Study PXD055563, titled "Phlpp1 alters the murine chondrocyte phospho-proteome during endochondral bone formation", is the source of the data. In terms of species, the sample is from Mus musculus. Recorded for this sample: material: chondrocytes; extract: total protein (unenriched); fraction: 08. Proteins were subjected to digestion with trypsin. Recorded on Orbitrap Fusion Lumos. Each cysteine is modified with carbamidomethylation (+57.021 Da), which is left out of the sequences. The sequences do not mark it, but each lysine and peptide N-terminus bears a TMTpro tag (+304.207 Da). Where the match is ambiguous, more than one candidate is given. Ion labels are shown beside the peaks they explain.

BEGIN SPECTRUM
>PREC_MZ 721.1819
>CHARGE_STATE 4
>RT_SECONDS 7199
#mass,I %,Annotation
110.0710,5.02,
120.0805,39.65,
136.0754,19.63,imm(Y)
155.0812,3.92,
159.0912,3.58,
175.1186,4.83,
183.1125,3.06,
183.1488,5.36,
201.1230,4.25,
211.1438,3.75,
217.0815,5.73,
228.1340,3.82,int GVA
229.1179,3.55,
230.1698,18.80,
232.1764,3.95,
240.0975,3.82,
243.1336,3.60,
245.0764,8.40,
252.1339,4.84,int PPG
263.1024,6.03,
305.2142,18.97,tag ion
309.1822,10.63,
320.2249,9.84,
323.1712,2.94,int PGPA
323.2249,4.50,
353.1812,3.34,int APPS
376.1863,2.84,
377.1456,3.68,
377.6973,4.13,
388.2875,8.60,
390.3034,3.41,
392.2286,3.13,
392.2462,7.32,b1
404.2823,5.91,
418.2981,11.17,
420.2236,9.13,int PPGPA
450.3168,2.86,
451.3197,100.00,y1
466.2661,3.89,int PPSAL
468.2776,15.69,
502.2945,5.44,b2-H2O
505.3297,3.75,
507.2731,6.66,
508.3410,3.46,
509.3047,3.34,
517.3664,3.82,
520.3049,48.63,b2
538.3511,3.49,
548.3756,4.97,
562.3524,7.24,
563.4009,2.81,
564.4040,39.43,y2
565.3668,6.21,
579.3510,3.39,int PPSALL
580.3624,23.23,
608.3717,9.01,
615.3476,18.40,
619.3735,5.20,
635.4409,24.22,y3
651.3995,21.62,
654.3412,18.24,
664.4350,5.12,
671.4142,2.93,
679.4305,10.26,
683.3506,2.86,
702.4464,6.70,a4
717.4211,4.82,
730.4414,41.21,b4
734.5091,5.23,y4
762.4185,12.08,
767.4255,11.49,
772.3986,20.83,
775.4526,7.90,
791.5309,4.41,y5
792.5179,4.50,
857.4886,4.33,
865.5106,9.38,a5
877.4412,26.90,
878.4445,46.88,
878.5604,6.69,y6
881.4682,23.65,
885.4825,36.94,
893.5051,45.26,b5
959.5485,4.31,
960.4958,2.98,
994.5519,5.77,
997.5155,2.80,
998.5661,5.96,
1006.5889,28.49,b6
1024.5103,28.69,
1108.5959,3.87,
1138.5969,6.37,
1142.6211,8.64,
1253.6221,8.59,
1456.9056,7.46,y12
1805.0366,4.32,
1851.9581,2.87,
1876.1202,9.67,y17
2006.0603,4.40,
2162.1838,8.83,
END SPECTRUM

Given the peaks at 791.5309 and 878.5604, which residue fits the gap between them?
Spacing 87.0295 -> serine (S), residue mass 87.0320.

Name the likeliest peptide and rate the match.
SQPLYLPPGPAPPSALLSGVALK
Reliability: 99%
Likely also present: SDFINIGGFDLDIK (3+, m/z 721.40): 507.2731 (b2), 654.3412 (b3), 679.4305 (y3), 767.4255 (b4), 792.5179 (y4), 881.4682 (b5), 994.5519 (b6), 1108.5959 (b8)